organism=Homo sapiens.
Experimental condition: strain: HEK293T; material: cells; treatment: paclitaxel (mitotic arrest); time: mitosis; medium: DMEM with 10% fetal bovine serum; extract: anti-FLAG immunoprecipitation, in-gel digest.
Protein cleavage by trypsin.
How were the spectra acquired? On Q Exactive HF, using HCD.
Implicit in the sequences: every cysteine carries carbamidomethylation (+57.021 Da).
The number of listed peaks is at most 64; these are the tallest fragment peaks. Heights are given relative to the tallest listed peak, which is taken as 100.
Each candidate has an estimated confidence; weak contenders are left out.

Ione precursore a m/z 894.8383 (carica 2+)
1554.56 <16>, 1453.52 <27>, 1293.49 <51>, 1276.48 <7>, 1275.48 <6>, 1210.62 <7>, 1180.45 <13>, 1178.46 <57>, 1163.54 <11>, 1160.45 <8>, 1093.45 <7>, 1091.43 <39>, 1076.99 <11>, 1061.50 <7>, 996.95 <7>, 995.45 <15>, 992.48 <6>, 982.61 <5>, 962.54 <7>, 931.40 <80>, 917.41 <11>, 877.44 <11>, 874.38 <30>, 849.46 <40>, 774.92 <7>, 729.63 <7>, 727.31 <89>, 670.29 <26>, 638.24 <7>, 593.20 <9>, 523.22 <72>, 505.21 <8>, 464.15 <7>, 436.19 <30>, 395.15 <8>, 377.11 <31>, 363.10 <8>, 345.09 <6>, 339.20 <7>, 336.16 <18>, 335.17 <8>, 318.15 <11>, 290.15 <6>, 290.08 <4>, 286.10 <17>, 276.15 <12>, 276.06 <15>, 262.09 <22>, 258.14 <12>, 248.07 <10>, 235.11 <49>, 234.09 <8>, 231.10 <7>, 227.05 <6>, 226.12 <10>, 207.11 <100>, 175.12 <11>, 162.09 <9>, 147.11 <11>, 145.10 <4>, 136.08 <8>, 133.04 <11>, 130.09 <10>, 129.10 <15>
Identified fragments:
y1 +K: 147.11
y2 +E: 276.15
y3 +C: 436.19
y4 +S: 523.22
y5 +F: 670.29
y6 +G: 727.31
y7 +F: 874.38
y8 +G: 931.40
y9 +C: 1091.43
y10 +S: 1178.46
y11 +D: 1293.49
y12 +C: 1453.52
y13 +T: 1554.56
b2 +SF: 235.11
b3 +T: 336.16
y1-H2O: 129.10
y1-NH3: 130.09
y2-H2O: 258.14
y4-H2O: 505.21
y10-H2O: 1160.45
y11-H2O: 1275.48
y11-H2O^2: 638.24
b3-H2O: 318.15
b5-H2O: 593.20
a2: 207.11
internal TC-CO: 234.09
internal SC: 248.07
internal TC: 262.09
internal CD: 276.06
internal CE: 290.08
internal CDS-H2O: 345.09
internal CDS: 363.10
internal TCD: 377.11
C(cam) immonium: 133.04
y11-H2O M+1: 1276.48
Match: SFTCDSCGFGFSCEK
Confidence: 0.99
Chemical formula: C74H105N19O27S3 | Explained intensity: 77% | Bond coverage: 13 of 14 | Protein match: Zinc finger and BTB domain-containing protein 1 (ZBTB1, Q9Y2K1) | Protein positions: 215-229 | Organism: Homo sapiens | Measured neutral mass: 1787.662 Da | Order taken from the database: S1-F2